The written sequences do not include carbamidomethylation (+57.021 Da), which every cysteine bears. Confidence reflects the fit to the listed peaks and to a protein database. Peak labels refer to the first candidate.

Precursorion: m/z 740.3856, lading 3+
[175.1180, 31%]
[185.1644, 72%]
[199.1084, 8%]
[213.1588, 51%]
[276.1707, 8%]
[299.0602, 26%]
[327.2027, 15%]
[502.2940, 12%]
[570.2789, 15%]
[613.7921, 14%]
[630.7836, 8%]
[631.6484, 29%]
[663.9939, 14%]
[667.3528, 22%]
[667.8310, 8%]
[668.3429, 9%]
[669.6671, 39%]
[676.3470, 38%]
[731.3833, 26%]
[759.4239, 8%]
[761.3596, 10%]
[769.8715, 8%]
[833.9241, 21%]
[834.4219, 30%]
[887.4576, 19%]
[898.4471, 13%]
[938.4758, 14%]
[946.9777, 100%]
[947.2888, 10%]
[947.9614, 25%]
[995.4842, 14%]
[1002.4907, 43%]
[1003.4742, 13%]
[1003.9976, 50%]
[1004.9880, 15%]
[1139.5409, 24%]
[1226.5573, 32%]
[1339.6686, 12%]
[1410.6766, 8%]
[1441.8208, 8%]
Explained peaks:
m/z 175.12: y1
m/z 502.29: y4
m/z 887.46: y7
m/z 1002.49: y8
m/z 1139.54: y9
m/z 570.28: y9^2+
m/z 1226.56: y10
m/z 613.79: y10^2+
m/z 1339.67: y11
m/z 1410.68: y12
m/z 769.87: y13^2+
m/z 833.92: y14^2+
m/z 898.45: y15^2+
m/z 946.98: y16^2+
m/z 631.65: y16^3+
m/z 1004.00: y17^2+
m/z 669.67: y17^3+
m/z 213.16: b2
m/z 327.20: b3
m/z 731.38: b13^2+
m/z 761.36: y13-17^2+
m/z 938.48: y16-17^2+
m/z 995.48: y17-17^2+
m/z 185.16: a2
m/z 834.42: y14^2+ iso1
Proposed sequence: VLNPEKQALSHDEQQLVDR, probability 0.99
Modified residues: none
Mass error: +0.3 ppm
Share of listed intensity explained: 76%
Bond coverage: 14 of 18
Protein match: Protease HtpX homolog (htpX, A0ABM5LVH3)
Protein positions: 78-96
Precursor neutral mass: 2218.135 Da
Residues the ladder does not order: V1-L2, L16-D18

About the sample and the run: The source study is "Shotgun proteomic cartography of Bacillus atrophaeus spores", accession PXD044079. In terms of species, the sample is from Bacillus atrophaeus ATCC 9372. Conditions of this sample: strain: ATCC 9372; material: spores; extract: SDS-PAGE single band, trypsin digest. Peptides were generated by digestion with trypsin. MS/MS acquired on Q Exactive HF.